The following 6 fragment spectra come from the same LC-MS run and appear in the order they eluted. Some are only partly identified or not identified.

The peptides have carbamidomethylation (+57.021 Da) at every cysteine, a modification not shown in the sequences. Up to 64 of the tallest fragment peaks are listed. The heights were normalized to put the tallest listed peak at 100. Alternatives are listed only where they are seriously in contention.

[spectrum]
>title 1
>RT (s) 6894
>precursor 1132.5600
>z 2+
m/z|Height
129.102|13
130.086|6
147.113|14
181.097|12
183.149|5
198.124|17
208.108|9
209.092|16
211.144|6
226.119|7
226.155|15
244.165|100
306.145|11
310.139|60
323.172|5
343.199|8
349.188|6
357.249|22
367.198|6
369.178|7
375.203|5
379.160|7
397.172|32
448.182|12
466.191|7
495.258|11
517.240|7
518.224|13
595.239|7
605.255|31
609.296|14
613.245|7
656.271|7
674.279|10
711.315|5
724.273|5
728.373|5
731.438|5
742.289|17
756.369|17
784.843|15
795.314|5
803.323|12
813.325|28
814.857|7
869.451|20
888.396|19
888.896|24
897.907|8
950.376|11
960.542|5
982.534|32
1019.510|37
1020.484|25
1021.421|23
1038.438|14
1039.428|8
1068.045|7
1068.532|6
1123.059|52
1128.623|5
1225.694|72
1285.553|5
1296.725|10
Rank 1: QPPPDSSEEAPPATQNFIIPK with an M+1 precursor (strong)
Theoretical neutral mass: 2262.1168 Da
Interpreted peaks: 129.102 -> y1-18 | 130.086 -> y1-17 | 147.113 -> y1 | 183.149 -> internal IP-28 | 198.124 -> a2 | 208.108 -> b2-18 | 209.092 -> b2-17 | 211.144 -> internal IP | 226.119 -> b2 | 226.155 -> y2-18 | 244.165 -> y2 | 306.145 -> b3-17 | 310.139 -> internal PPD | 323.172 -> b3 | 357.249 -> y3 | 367.198 -> internal PPAT | 375.203 -> internal NFI | 397.172 -> internal PPDS | 495.258 -> internal PPATQ | 517.240 -> b5-18 | 518.224 -> b5-17 | 605.255 -> b6-17 | 609.296 -> internal PPATQN | 613.245 -> internal PPDSSE | 731.438 -> y6 | 950.376 -> b9-17 | 960.542 -> y8 | 1019.510 -> y19(2+) | 1038.438 -> b10 | 1068.045 -> y20(2+) | 1123.059 -> precursor-18(2+) | 1225.694 -> y11 | 1296.725 -> y12

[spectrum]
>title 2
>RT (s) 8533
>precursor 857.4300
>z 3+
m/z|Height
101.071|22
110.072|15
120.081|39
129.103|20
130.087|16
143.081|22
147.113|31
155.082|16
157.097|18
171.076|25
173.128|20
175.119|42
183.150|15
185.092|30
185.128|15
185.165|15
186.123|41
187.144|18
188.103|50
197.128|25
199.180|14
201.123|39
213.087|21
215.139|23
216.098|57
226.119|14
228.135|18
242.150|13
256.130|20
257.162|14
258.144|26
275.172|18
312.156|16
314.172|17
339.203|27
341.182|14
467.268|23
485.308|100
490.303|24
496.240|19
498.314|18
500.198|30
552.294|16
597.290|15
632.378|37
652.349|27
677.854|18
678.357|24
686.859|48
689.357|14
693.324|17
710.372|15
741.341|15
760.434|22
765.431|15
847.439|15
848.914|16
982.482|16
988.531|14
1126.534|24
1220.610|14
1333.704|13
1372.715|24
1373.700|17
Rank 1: NTPSPDVTLGTNPGTEDIQFPIQK with an M+1 precursor (strong); else NTPSPDVTLGTN(deam)PGTEDIQFPIQK (very weak)
Theoretical neutral mass: 2568.2708 Da
Interpreted peaks for the leading candidate: 101.071 -> imm Q | 120.081 -> imm F | 129.103 -> y1-18 | 130.087 -> y1-17 | 147.113 -> y1 | 188.103 -> a2 | 216.098 -> b2 | 256.130 -> internal PGT | 257.162 -> y2-18 | 258.144 -> y2-17 | 275.172 -> y2 | 312.156 -> internal PDV | 339.203 -> internal PIQ | 485.308 -> y4 | 496.240 -> internal PSPDV | 500.198 -> internal PGTED | 597.290 -> internal PSPDVT | 632.378 -> y5 | 677.854 -> y12-18(2+) | 678.357 -> y12-18(2+) M+1 | 686.859 -> y12(2+) | 693.324 -> b7-18 | 760.434 -> y6 | 982.482 -> b10 | 1372.715 -> y12

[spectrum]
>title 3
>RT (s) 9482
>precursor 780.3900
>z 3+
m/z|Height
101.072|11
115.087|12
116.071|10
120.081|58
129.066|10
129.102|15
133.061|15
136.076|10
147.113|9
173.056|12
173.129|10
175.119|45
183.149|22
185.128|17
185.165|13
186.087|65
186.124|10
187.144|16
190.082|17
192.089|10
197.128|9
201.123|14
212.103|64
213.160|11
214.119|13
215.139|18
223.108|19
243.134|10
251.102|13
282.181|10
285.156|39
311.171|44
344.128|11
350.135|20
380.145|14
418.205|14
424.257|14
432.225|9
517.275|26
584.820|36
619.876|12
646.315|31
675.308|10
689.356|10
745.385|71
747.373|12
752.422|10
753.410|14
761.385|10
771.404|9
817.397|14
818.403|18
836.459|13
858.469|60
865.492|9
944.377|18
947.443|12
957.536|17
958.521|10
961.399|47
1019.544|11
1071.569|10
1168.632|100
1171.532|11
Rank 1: GQVFDQN(deam)GNPLPNVIVEVQDR (strong); else GQVFDQNGN(deam)PLPNVIVEVQDR (very weak)
Theoretical neutral mass: 2338.1553 Da
Interpreted peaks for the leading candidate: 101.072 -> imm Q | 120.081 -> imm F | 173.056 -> internal N(deam)G | 175.119 -> y1 | 185.165 -> internal VI-28 | 186.087 -> b2 | 186.124 -> internal NV-28 | 212.103 -> internal NP | 213.160 -> internal VI | 214.119 -> internal NV | 285.156 -> b3 | 311.171 -> internal PNV | 418.205 -> y3 | 424.257 -> internal LPNV | 432.225 -> b4 | 517.275 -> y4 | 584.820 -> y10(2+) | 646.315 -> y5 | 675.308 -> b6 | 745.385 -> y6 | 761.385 -> y20(3+) | 858.469 -> y7 | 944.377 -> b9-17 | 957.536 -> y8 | 961.399 -> b9 | 1168.632 -> y10 | 1171.532 -> b11

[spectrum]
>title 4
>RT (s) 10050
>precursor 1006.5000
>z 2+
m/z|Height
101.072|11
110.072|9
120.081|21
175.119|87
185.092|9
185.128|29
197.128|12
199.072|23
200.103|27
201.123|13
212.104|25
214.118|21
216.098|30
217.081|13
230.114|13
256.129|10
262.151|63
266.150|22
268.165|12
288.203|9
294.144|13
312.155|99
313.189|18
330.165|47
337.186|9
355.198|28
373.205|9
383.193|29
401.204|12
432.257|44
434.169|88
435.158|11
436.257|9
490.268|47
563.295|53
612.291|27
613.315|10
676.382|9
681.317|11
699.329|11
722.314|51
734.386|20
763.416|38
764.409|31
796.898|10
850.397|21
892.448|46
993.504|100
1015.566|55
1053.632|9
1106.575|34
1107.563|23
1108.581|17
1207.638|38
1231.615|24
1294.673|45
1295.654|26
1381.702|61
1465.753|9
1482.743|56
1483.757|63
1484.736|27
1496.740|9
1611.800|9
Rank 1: ESLAQTSSTITESLMGISR with an M+1 precursor (strong)
Theoretical neutral mass: 2009.9939 Da
Interpreted peaks: 101.072 -> imm Q | 175.119 -> y1 | 185.128 -> internal LA | 199.072 -> b2-18 | 200.103 -> internal AQ | 201.123 -> internal SL | 212.104 -> internal QT-18 | 217.081 -> b2 | 230.114 -> internal QT | 262.151 -> y2 | 312.155 -> b3-18 | 313.189 -> internal LAQ | 330.165 -> b3 | 383.193 -> b4-18 | 401.204 -> b4 | 432.257 -> y4 | 563.295 -> y5 | 612.291 -> b6-18 | 676.382 -> y6 | 699.329 -> b7-18 | 763.416 -> y7 | 796.898 -> y15-18(2+) | 892.448 -> y8 | 993.504 -> y9 | 1106.575 -> y10 | 1207.638 -> y11 | 1294.673 -> y12 | 1381.702 -> y13 | 1482.743 -> y14 | 1483.757 -> y14 M+1

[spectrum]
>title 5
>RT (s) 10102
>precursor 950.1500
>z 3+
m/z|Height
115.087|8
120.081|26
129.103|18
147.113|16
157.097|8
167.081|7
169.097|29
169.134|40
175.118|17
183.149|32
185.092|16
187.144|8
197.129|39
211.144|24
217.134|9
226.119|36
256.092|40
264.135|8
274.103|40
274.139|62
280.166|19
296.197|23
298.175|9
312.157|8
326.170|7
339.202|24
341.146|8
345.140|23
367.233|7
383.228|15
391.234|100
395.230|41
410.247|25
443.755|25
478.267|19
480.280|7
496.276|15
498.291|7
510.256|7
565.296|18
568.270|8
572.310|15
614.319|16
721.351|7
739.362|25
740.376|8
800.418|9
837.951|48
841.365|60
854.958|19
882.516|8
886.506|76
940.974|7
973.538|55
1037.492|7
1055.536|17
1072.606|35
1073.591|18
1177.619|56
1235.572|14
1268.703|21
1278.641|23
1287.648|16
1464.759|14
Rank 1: DSAAPSPIPGADN(deam)LSADPVVSPPTSIPFK (moderate); else DSAAPSPIPGADNLSADPVVSPPTSIPFK with an M+1 precursor (very weak)
Interpreted peaks for the leading candidate: 120.081 -> imm F | 129.103 -> y1-18 | 147.113 -> y1 | 226.119 -> internal PGA | 256.092 -> b3-18 | 274.103 -> b3 | 280.166 -> internal SPI-18 | 296.197 -> internal PVV | 298.175 -> internal SPI | 312.157 -> internal DPV | 339.202 -> internal IPGA | 341.146 -> internal PGAD | 345.140 -> b4 | 383.228 -> internal PVVS | 391.234 -> y3 | 395.230 -> y7(2+) | 443.755 -> y8(2+) | 478.267 -> y9-18(2+) | 480.280 -> internal PVVSP | 496.276 -> internal PPTSI | 721.351 -> b8-18 | 739.362 -> b8 | 886.506 -> y8 | 973.538 -> y9 | 1055.536 -> y21(2+) | 1072.606 -> y10

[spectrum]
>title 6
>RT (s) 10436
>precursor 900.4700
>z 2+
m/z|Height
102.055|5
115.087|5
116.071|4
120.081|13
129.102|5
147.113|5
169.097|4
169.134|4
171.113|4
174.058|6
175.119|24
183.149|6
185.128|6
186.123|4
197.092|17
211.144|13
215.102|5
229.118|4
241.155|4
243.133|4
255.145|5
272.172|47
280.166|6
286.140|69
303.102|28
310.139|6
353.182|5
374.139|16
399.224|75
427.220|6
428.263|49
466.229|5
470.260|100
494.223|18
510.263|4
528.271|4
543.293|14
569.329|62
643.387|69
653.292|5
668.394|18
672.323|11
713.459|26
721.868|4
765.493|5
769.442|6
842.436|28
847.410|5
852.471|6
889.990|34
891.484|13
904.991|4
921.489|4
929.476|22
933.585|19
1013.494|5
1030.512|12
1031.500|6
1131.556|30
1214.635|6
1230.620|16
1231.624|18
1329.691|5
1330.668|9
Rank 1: (carb)-TAALAVVTTSGLEDGVPR (strong)
Theoretical neutral mass: 1798.9425 Da
Interpreted peaks: 102.055 -> imm E | 175.119 -> y1 | 255.145 -> y2-17 | 272.172 -> y2 | 428.263 -> y4 | 543.293 -> y5 | 672.323 -> y6 | 842.436 -> y8 | 891.484 -> precursor-18(2+) | 929.476 -> y9 | 1013.494 -> y10-17 | 1030.512 -> y10 | 1131.556 -> y11 | 1230.620 -> y12 | 1231.624 -> y12 M+1 | 1329.691 -> y13

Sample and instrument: Sampled organism(s): Homo sapiens. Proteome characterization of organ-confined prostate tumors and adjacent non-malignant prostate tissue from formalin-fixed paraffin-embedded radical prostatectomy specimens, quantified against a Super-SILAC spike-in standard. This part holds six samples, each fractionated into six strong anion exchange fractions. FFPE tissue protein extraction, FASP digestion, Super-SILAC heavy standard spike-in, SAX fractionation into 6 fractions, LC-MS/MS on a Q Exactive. Sample conditions: material: prostate tissue, FFPE radical prostatectomy; method: Super-SILAC spike-in standard, Q Exactive; extract: whole cell protein extract, FASP digest, SAX fractionation. Proteins were subjected to digestion with trypsin. Fragmentation method: HCD.